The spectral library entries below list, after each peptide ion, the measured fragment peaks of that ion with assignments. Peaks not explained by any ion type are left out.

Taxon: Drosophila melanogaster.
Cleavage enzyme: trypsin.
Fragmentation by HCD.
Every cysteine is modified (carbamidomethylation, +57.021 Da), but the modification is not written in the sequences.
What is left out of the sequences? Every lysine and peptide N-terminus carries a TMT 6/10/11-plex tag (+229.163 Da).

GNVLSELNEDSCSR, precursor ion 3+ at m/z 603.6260
102.055	16	imm. E
112.087	9	imm. R-NH3
133.043	10	imm. C(cam)
158.093	14	y1-NH3
175.119	40	y1
189.087	7	int SE-CO
199.071	10	int SE-H2O
216.098	5	int NE-CO
217.082	11	int SE
220.075	5	int SC-CO
226.082	7	int NE-H2O
228.135	4	int LN
230.170	34	cleaved tag
244.093	10	int NE
245.124	10	y2-NH3
248.070	10	int SC
259.197	3	a1
262.151	12	y2
287.192	13	b1
359.119	3	int NED
373.240	26	a2
401.234	86	b2
405.155	6	y3-NH3
422.182	6	y3
472.308	67	a3
500.303	100	b3
509.214	41	y4
585.393	6	a4
613.387	29	b4
624.240	14	y5
672.424	7	a5
682.409	20	b5-H2O
700.420	20	b5
735.272	6	y6-H2O
753.284	7	y6
801.467	12	a6
829.464	12	b6
850.298	6	y7-NH3
867.326	15	y7
980.413	3	y8
Probability correct: 0.99